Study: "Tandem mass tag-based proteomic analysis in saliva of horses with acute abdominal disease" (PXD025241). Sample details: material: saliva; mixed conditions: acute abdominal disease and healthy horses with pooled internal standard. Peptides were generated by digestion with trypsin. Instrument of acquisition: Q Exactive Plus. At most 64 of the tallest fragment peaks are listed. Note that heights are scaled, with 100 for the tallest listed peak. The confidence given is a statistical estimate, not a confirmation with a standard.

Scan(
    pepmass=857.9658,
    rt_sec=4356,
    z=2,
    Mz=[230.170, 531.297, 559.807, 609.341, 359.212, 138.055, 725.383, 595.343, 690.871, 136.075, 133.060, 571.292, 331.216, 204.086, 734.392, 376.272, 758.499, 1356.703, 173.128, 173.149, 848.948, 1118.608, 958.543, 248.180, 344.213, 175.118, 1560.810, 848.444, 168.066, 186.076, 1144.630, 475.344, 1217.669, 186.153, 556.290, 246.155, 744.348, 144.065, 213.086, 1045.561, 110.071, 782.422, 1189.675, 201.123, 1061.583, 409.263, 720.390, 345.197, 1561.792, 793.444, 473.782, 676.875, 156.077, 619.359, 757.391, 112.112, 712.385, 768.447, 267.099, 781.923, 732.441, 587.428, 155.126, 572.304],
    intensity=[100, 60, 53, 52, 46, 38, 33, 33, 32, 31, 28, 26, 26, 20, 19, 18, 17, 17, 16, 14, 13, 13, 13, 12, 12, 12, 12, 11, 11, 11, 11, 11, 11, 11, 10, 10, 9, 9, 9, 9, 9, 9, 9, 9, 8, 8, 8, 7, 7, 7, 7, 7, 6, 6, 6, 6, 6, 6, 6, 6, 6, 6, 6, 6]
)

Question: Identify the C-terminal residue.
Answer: Glutamate, i.e. E.

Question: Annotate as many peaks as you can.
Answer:
619.359 → y3
732.441 → y4
958.543 → y6
1045.561 → y7
1144.630 → y8
1356.703 → y10
359.212 → b1
571.292 → b3
757.391 → b5
331.216 → a1
848.948 → prec-18^2
230.170 → tag ion

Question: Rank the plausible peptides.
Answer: {"(+229.16)-EPDVSPELK(+229.16)NE": 0.99}

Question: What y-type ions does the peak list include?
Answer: y3, y4, y6, y7, y8 and y10.